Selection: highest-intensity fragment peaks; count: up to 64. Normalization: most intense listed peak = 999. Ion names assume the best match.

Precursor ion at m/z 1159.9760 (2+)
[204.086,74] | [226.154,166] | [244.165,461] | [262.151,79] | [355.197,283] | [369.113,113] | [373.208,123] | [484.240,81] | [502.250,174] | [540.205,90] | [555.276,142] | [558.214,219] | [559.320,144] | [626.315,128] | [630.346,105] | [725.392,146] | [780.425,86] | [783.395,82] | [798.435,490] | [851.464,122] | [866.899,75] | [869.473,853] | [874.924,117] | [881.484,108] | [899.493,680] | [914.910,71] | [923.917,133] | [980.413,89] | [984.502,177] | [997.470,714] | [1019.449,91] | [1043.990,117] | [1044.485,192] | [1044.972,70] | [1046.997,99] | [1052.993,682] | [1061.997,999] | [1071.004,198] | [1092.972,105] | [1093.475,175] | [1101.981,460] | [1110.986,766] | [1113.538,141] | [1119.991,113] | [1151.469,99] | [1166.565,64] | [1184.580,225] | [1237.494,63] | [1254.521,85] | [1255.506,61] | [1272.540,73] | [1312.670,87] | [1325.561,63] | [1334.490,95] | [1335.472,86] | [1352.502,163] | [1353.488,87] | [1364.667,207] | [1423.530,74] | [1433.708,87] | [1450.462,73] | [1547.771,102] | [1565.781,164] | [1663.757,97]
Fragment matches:
m/z 226.154: y2-H2O
m/z 244.165: y2
m/z 355.197: y3-H2O
m/z 373.208: y3
m/z 484.240: y4-H2O
m/z 502.250: y4
m/z 555.276: int. PAKEE
m/z 558.214: b6-H3PO4
m/z 630.346: y5
m/z 780.425: y7-H2O
m/z 783.395: y15-H3PO4 2+
m/z 798.435: y7
m/z 851.464: y8-H2O
m/z 866.899: y16-H3PO4 2+
m/z 869.473: y8
m/z 923.917: y17-H3PO4 2+
m/z 984.502: y9
m/z 1110.986: precursor-H3PO4 2+
m/z 1113.538: y10
m/z 1151.469: precursor-NH3 2+
m/z 1166.565: y11-H2O
m/z 1184.580: y11
m/z 1312.670: y12
m/z 1352.502: b13-H3PO4
m/z 1423.530: b14-H3PO4
m/z 1565.781: y15-H3PO4
m/z 1663.757: y15
Interpretation: ASTDNS[+79.9663]PS[+79.9663]SKAEDAPAKEEPK
Match confidence: 50%
Competing matches: ASTDNS[+79.9663]PSS[+79.9663]KAEDAPAKEEPK - 45%
The site of the modification is ambiguous.
Measured neutral mass: 2317.937 Da

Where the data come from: The study's record names Macaca mulatta and Rattus norvegicus. Sample conditions: material: dorsolateral prefrontal cortex; time: 25.3 years of age; age group: aged; extract: heat-stable fraction, TiO2 phosphopeptide enrichment. The enzyme used for digestion was trypsin. Instrument of acquisition: Q Exactive.